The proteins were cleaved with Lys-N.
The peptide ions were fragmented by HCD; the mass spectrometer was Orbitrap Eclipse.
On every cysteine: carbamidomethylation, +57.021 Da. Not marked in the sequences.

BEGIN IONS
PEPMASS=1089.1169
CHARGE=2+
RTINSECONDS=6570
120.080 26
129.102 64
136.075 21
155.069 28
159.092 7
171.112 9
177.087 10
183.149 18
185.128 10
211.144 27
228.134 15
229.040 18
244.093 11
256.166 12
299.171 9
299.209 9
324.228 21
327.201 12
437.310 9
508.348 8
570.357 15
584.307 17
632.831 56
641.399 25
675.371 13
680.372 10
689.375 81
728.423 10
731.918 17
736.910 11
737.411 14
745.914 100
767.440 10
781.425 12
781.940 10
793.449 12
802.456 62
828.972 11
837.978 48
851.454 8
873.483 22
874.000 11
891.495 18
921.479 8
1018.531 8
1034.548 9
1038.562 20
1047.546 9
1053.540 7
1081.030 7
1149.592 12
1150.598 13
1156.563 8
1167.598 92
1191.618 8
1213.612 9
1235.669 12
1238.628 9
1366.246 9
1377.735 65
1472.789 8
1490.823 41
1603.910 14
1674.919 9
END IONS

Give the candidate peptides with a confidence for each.
  KVTQLASYFEPLILAAVGVAS: 0.99

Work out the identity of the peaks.
ion	m/z
immonium F	120.08
immonium Y	136.08
internal-AV	171.11
y2+	177.09
internal-LA	185.13
b2-NH3+	211.14
internal-AVG	228.13
internal-LAA	256.17
internal-AAVG	299.17
internal-PLI	324.23
internal-AVGV	327.20
internal-PLIL	437.31
internal-PLILA	508.35
b5+	570.36
b10++	584.31
b11++	632.83
b6+	641.40
b12-H2O++	680.37
b12++	689.38
b7+	728.42
b13-H2O++	736.91
b13-NH3++	737.41
b13++	745.91
b14-H2O++	793.45
b14++	802.46
b15-H2O++	828.97
b15++	837.98
b16++	873.48
b8+	891.50
b9+	1038.56
b10-H2O+	1149.59
b10-H2O+ iso1	1150.60
b10+	1167.60
b12+	1377.74
b13-H2O+	1472.79
b13+	1490.82
b14+	1603.91
b15+	1674.92

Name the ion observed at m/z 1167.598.
The signal at m/z 1167.598 corresponds to b10+, namely the first 10 residues (KVTQLASYFE), charge 1+.